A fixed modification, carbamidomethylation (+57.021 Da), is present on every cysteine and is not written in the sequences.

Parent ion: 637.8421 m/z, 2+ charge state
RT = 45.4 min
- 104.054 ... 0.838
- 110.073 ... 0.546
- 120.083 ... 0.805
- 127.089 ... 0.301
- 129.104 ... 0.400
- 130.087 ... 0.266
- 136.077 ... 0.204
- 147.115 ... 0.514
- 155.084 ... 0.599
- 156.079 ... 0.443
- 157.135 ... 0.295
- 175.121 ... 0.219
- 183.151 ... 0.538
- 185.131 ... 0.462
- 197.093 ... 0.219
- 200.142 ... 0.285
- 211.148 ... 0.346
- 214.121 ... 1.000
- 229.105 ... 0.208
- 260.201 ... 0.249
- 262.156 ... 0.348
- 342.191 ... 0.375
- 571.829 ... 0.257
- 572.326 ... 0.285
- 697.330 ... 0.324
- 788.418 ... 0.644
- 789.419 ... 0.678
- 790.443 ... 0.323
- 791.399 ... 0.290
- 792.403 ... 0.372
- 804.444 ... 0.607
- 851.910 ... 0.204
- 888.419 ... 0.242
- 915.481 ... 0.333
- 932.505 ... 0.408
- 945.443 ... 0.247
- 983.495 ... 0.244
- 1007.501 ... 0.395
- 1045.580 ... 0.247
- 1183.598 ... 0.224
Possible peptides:
1) GPITCLQFNPK 0.40
Peak annotations: 120.083 is Imm-F; 155.084 is b2+; 147.115 is y1+; 1007.501 is y8+; 127.089 is a2+; 130.087 is y1-NH3+

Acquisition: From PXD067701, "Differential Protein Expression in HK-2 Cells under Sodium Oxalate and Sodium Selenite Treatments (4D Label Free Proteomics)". The sample was taken from Homo sapiens. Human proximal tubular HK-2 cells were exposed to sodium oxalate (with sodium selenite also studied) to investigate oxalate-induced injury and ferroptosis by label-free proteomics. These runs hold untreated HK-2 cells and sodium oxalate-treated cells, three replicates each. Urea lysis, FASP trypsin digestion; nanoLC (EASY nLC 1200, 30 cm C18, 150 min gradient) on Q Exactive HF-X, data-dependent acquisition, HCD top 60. Conditions of this sample: strain: HK-2; material: cells; treatment: sodium oxalate. Protein cleavage by trypsin. Acquired with HCD fragmentation.